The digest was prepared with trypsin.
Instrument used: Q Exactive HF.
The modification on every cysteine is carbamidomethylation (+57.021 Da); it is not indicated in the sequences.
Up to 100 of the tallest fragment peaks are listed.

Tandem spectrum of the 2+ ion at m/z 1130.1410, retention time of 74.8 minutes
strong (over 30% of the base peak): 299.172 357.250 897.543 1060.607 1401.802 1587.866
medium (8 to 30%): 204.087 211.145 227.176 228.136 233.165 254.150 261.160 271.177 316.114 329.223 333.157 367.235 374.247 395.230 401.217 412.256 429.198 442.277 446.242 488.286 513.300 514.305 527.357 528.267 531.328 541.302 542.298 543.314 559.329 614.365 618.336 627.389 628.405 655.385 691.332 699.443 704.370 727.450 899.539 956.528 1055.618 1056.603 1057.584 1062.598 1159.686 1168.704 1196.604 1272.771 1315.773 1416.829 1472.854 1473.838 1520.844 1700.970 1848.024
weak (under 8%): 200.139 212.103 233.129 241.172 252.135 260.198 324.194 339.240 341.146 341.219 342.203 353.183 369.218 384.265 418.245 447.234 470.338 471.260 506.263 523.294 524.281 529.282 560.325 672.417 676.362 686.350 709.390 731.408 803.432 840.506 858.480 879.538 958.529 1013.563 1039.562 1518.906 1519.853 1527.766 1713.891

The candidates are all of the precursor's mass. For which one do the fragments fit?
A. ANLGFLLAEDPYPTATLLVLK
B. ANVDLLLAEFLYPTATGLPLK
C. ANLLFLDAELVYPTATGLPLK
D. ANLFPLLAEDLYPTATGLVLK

C (ANLLFLDAELVYPTATGLPLK).

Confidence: 98%
Assigned peaks:
| m/z | ion |
|---|---|
| 200.139 | int. NL-CO |
| 211.145 | int. LP |
| 227.176 | int. LL |
| 228.136 | int. NL |
| 233.165 | int. LF-CO |
| 260.198 | y2+ |
| 261.160 | int. LF |
| 271.177 | a3+ |
| 299.172 | b3+ |
| 316.114 | int. DAE |
| 324.194 | int. ELV-H2O |
| 339.240 | y3-H2O+ |
| 341.219 | int. NLL |
| 342.203 | int. ELV |
| 357.250 | y3+ |
| 374.247 | int. LLF |
| 384.265 | a4+ |
| 395.230 | b4-NH3+ |
| 412.256 | b4+ |
| 429.198 | int. LDAE |
| 470.338 | y4+ |
| 488.286 | int. NLLF |
| 527.357 | y5+ |
| 531.328 | a5+ |
| 541.302 | int. PTATGL |
| 542.298 | b5-NH3+ |
| 559.329 | b5+ |
| 628.405 | y6+ |
| 655.385 | b6-NH3+ |
| 672.417 | b6+ |
| 699.443 | y7+ |
| 858.480 | b8+ |
| 879.538 | y9-H2O+ |
| 897.543 | y9+ |
| 1060.607 | y10+ |
| 1159.686 | y11+ |
| 1272.771 | y12+ |
| 1401.802 | y13+ |
| 1472.854 | y14+ |
| 1587.866 | y15+ |
| 1700.970 | y16+ |
| 1848.024 | y17+ |